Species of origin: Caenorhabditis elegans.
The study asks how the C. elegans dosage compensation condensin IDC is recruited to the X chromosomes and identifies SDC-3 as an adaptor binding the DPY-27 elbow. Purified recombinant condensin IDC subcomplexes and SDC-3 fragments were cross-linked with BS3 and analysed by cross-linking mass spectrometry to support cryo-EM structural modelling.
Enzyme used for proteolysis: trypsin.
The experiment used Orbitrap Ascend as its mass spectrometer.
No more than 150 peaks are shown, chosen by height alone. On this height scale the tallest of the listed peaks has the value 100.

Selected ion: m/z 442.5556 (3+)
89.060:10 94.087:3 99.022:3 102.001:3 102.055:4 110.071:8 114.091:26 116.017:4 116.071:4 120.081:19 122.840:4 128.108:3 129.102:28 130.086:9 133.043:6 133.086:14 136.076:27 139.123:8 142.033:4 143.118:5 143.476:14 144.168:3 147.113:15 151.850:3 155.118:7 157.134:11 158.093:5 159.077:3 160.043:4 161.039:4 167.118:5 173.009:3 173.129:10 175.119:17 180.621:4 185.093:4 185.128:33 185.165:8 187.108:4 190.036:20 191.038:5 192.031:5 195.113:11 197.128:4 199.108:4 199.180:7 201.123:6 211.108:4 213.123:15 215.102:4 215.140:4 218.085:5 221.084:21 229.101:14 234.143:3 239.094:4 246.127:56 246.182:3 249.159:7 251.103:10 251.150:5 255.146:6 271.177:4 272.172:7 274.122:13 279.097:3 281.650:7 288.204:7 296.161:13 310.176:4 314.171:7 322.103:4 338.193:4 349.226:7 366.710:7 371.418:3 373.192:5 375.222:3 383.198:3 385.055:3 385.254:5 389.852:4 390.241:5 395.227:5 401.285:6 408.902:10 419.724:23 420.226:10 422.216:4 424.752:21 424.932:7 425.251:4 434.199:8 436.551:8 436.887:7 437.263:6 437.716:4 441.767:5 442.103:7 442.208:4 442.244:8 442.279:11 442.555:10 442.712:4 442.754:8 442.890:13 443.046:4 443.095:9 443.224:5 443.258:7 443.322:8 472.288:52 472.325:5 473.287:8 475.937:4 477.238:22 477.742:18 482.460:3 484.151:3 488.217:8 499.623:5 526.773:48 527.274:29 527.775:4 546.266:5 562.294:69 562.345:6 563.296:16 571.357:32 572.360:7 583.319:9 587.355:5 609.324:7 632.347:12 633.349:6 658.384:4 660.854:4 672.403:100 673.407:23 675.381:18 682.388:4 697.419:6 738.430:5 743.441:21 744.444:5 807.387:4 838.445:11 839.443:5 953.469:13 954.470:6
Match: C[Carbamidomethyl]LVDYISD[Carbamidomethyl]RK [0.70] or none of these [0.30]
Fragment ions:
ion	m/z
y4	562.294
a2	246.127
y8(2+)	526.773
y8(2+)+i	527.274
y1-H2O	129.102
imm. Y	136.076
y6(2+)	419.724
y7(2+)	477.238
y5	675.381
y7(2+)+i	477.742
y4+i	563.296
y1	147.113
y7	953.469
b2	274.122
precursor(3+)+i	442.890
y6	838.445
precursor(3+)	442.555
y6(2+)+i	420.226
y1-NH3	130.086
y9(2+)	583.319
b4	488.217
precursor-H2O(3+)	436.551
precursor-H2O(3+)+i	436.887
y4(2+)	281.650
y7+i	954.470
a1	133.043
b3	373.192
y6+i	839.443
precursor(3+)+2i	443.224
y8(2+)+2i	527.775
y5(2+)	338.193